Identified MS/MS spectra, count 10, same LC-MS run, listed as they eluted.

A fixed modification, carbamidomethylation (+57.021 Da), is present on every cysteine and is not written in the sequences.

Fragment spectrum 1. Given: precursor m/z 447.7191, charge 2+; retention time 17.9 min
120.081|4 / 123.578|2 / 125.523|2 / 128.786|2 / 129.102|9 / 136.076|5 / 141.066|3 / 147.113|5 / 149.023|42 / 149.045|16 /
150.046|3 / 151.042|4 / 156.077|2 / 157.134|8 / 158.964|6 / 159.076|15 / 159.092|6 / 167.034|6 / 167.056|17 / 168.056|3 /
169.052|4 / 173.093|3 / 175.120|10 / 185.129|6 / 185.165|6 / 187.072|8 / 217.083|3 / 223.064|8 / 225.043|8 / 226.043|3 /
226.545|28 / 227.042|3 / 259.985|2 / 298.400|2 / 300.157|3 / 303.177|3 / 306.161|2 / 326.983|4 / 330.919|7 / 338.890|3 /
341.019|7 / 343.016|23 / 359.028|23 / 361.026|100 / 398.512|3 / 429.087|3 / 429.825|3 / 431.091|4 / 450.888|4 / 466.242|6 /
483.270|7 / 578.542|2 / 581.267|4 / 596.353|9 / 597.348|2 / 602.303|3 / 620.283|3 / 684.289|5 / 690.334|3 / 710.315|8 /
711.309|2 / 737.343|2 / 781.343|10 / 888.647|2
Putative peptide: LAEDYGAR (probable)
Annotation: 175.120 is y(1), 781.343 is y(7), 710.315 is y(6), 157.134 is a(2), 466.242 is y(4), 185.129 is b(2), 136.076 is imm. Y, 581.267 is y(5), 303.177 is y(3)

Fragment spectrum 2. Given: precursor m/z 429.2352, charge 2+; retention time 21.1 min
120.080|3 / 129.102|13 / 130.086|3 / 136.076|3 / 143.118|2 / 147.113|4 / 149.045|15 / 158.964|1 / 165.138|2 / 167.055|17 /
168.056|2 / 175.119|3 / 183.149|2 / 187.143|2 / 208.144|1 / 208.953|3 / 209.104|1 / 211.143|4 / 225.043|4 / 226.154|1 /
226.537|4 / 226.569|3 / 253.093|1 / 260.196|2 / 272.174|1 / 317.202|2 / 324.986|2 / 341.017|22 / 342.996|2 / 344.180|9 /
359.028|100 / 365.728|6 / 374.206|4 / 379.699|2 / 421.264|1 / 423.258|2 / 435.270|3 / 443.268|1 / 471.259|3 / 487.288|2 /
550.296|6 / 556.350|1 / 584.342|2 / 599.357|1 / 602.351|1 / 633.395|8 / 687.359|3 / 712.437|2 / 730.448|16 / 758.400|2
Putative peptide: VAHDFLR (probable)
Annotation: 344.180 is y(5)++, 550.296 is y(4), 687.359 is y(5), 120.080 is imm. F, 175.119 is y(1), 435.270 is y(3), 379.699 is y(6)++, 758.400 is y(6), 143.118 is a(2)
Probable second peptide in the scan: KPPLYLK, charge 2, m/z 429.78; its peaks: 147.113 is y(1), 226.154 is b(2), 260.196 is y(2), 423.258 is y(3), 599.357 is b(5), 633.395 is y(5), 712.437 is b(6), 730.448 is y(6)

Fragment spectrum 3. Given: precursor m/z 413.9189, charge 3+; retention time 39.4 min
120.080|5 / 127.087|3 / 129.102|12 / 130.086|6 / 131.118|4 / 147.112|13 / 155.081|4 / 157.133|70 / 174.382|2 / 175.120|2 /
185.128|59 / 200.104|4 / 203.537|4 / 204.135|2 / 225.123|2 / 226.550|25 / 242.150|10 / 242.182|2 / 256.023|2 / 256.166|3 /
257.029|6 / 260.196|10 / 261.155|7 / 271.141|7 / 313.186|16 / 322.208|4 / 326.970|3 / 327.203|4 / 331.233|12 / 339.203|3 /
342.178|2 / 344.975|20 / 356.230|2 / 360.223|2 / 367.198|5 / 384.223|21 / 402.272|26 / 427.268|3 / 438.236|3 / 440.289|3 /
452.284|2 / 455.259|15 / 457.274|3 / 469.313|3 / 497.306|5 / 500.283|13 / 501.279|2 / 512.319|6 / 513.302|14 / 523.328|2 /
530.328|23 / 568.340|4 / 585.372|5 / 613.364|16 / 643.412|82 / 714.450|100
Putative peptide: RLTELIGPVGGK (probable)
Annotation: 613.364 is b(5), 147.112 is y(1), 500.283 is b(4), 129.102 is y(1)-H2O, 261.155 is y(3), 130.086 is y(1)-NH3, 585.372 is a(5), 127.087 is b(2)-NH3++, 457.274 is y(5), 360.223 is y(4), 204.135 is y(2)

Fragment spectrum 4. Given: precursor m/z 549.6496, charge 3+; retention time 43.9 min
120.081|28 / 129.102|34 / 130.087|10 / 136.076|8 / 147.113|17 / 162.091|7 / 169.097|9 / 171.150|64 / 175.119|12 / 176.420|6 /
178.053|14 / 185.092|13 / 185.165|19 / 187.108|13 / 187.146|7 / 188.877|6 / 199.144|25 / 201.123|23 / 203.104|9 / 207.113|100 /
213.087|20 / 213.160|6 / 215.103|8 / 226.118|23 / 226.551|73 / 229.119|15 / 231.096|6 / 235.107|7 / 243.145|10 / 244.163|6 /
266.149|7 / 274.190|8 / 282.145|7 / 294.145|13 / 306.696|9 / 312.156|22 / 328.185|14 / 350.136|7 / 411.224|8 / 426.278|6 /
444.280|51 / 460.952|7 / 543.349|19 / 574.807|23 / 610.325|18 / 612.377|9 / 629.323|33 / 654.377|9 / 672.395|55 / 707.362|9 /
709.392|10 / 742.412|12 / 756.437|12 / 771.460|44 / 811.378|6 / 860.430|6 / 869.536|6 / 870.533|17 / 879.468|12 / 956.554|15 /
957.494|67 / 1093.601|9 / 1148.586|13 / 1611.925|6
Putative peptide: VLQNVHSLGSPGAVLR (probable)
Annotation: 185.165 is a(2), 956.554 is y(10), 175.119 is y(1), 756.437 is y(8), 306.696 is y(6)++, 612.377 is y(6), 213.160 is b(2)
Probable second peptide in the scan: VVEVAPATHLPEEVR, charge 3, m/z 549.30; its peaks: 199.144 is b(2), 274.190 is y(2), 328.185 is b(3), 629.323 is y(5), 742.412 is y(6), 879.468 is y(7)

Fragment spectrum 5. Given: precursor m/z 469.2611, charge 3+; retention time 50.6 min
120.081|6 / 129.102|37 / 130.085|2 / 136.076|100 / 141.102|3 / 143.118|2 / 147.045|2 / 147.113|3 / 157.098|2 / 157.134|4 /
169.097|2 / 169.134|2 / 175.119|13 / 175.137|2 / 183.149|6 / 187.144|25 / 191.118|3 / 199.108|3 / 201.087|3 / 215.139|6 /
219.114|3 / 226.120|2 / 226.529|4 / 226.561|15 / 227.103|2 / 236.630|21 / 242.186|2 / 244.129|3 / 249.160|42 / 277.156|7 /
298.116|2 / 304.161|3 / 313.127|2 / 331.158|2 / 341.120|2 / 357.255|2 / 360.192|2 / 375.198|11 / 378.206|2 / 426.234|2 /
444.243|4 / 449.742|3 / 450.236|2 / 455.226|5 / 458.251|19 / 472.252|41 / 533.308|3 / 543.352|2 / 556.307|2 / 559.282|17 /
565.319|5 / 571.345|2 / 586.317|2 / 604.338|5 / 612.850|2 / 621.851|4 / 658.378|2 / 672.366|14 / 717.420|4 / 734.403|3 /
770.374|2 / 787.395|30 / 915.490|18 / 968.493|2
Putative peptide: YLTIKDLSPAER (secure)
Annotation: 136.076 is imm. Y, 249.160 is a(2), 472.252 is y(4), 787.395 is y(7), 187.144 is int(LT-CO), 236.630 is y(4)++, 458.251 is y(8)++, 915.490 is y(8), 559.282 is y(5), 672.366 is y(6), 175.119 is y(1), 375.198 is y(3), 277.156 is b(2), 215.139 is int(LT), 565.319 is y(10)++, 455.226 is y(4)-NH3, 444.243 is int(KDLS), 621.851 is y(11)++, 734.403 is b(6), 244.129 is int(KD), 304.161 is y(2), 141.102 is int(PA-CO), 201.087 is int(AE), 449.742 is y(8)-NH3++, 360.192 is b(3)-H2O, 242.186 is int(IK), 169.097 is int(PA), 378.206 is b(3), 556.307 is y(10)-H2O++, 612.850 is y(11)-H2O++, 770.374 is y(7)-NH3

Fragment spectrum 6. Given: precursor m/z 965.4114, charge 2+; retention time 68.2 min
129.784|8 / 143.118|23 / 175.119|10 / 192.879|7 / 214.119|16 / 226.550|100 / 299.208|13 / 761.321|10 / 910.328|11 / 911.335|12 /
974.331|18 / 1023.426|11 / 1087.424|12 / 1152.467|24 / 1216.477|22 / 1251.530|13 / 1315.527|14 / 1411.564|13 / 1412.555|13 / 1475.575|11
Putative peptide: GVGIQCVELCDDDFM(+15.99)R (probable)
Annotation: 1152.467 is y(9)-CH4SO, 1216.477 is y(9), 974.331 is y(7), 214.119 is b(3), 1315.527 is y(10), 1411.564 is y(11)-CH4SO, 1251.530 is y(10)-CH4SO, 1087.424 is y(8), 1023.426 is y(8)-CH4SO, 1475.575 is y(11), 175.119 is y(1)

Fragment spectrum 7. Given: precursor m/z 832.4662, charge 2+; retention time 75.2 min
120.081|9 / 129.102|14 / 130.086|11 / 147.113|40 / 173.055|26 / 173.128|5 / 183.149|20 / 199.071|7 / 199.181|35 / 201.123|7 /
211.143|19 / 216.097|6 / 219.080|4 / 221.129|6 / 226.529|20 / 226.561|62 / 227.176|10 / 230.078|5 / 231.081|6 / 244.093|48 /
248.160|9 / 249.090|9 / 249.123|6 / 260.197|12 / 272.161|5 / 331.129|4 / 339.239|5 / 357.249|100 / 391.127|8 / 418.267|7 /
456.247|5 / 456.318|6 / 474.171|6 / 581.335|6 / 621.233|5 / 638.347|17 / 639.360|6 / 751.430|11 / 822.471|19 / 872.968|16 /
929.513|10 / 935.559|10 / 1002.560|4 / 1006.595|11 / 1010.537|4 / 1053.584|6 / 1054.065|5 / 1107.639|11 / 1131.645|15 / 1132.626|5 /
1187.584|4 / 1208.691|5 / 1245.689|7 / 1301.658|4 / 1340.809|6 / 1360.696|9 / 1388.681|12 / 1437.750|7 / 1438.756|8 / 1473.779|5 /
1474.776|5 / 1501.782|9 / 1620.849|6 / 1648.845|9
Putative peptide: LINDTTAIALGYGITK (secure)
Annotation: 147.113 is y(1), 199.181 is a(2), 822.471 is y(8), 638.347 is y(6), 129.102 is y(1)-H2O, 1107.639 is y(11), 130.086 is y(1)-NH3, 1006.595 is y(10), 751.430 is y(7), 935.559 is y(9), 227.176 is b(2), 248.160 is y(2), 1438.756 is y(14) iso1, 418.267 is y(4), 1437.750 is y(14), 581.335 is y(5), 272.161 is int(GIT), 456.247 is b(4), 1208.691 is y(12)
Probable second peptide in the scan: DGAM(+15.99)TFISQGARPNYQSSLVPLK, charge 3, m/z 832.76; its peaks: 173.055 is b(2), 244.093 is b(3), 260.197 is y(2), 357.249 is y(3), 391.127 is b(4), 456.318 is y(4), 1245.689 is y(11)

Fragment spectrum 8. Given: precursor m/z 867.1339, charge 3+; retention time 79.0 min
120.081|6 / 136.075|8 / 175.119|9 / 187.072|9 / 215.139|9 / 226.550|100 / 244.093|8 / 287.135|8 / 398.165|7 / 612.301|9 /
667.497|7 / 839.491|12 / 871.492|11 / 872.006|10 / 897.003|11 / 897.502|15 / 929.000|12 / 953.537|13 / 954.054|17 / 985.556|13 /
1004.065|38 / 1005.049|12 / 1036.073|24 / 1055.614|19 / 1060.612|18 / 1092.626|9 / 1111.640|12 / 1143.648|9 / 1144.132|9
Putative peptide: AGGETLTLDQLAM(+15.99)RAPTGANTILLR (probable)
Annotation: 1004.065 is y(19)-CH4SO++, 1036.073 is y(19)++, 1055.614 is y(10), 1060.612 is y(20)-CH4SO++, 897.502 is y(17)-CH4SO++ iso1, 985.556 is y(18)++, 839.491 is y(16)-CH4SO++, 929.000 is y(17)++, 897.003 is y(17)-CH4SO++, 871.492 is y(16)++, 612.301 is b(7)-H2O, 1092.626 is y(20)++, 175.119 is y(1), 287.135 is int(ANT), 244.093 is int(GGE), 398.165 is b(5)-H2O

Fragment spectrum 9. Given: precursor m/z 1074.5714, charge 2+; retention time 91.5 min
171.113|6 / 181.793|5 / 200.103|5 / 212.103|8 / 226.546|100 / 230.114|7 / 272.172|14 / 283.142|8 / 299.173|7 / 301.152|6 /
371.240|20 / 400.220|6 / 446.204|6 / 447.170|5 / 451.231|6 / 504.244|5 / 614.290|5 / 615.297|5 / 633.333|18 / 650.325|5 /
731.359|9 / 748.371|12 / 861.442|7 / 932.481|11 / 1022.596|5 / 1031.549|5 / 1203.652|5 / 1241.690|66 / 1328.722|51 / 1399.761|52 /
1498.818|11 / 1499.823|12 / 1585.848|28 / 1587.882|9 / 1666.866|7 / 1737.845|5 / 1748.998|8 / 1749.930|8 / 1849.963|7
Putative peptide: VAQTYSVASPIVAIDFDVPR (secure)
Annotation: 1241.690 is y(11), 1399.761 is y(13), 1328.722 is y(12), 1585.848 is y(15), 371.240 is y(3), 633.333 is y(5), 272.172 is y(2), 748.371 is y(6), 1499.823 is y(14) iso1, 932.481 is y(8), 1498.818 is y(14), 731.359 is b(7)-H2O, 212.103 is int(QT-H2O), 283.142 is int(AQT-H2O), 299.173 is b(3), 230.114 is int(QT), 861.442 is y(7), 1849.963 is y(17), 400.220 is b(4), 301.152 is int(AQT), 171.113 is b(2), 1031.549 is y(9), 650.325 is b(6), 200.103 is int(AQ)

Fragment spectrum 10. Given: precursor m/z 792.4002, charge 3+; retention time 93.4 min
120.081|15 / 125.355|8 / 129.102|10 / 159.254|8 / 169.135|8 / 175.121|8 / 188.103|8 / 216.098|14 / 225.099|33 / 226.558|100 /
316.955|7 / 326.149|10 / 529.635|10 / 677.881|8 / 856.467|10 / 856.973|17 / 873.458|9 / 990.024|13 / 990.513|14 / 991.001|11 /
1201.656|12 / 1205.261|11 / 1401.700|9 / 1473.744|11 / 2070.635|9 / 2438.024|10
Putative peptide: SHTAPVYFAEAAEKEVEDILR (probable)
Annotation: 225.099 is b(2), 120.081 is imm. F, 990.024 is y(17)++, 1201.656 is y(10), 326.149 is b(3), 1401.700 is y(12), 873.458 is y(7), 175.121 is y(1)

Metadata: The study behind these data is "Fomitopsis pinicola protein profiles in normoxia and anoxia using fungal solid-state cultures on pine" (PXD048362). Organism of origin: Fomitopsis pinicola. For digestion, trypsin was used. The spectra were recorded on Orbitrap Exploris 480.